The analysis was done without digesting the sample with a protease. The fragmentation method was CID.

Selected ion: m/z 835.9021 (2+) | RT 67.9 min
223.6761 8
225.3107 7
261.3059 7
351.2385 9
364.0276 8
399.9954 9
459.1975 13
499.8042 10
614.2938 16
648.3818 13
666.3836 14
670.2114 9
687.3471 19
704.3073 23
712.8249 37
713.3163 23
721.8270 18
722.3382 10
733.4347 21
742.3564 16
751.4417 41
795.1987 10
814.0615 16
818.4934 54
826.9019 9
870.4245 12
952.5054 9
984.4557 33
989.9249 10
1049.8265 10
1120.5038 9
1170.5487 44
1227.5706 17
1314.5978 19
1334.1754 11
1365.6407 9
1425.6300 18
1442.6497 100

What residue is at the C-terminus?
Leucine or isoleucine, i.e. L/I.

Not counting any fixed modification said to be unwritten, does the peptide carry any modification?
No.

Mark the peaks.
  687.3471 y6
  614.2938 b5
  742.3564 b6
  870.4245 b7
  984.4557 b8
  1170.5487 b9
  1227.5706 b10
  1314.5978 b11
  1442.6497 b12
  721.8270 b12²⁺
  1425.6300 b12-NH3
  712.8249 b12-H2O²⁺
  713.3163 b12-NH3²⁺
  826.9019 parent-H2O²⁺
  459.1975 internal-WGSQ

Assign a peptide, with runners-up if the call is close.
RQTNNQQNWGSQPI
Probability: 99%
Alternatives: n/a

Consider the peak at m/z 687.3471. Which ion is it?
At m/z 687.3471: y6, corresponding to the last 6 residues (WGSQPI), charge 1+.

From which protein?
Heterogeneous nuclear ribonucleoprotein R (HNRNPR, O43390), residues 586 to 599.

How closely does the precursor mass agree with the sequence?
That is an error of -1.5 ppm, since the calculated m/z is 835.9033.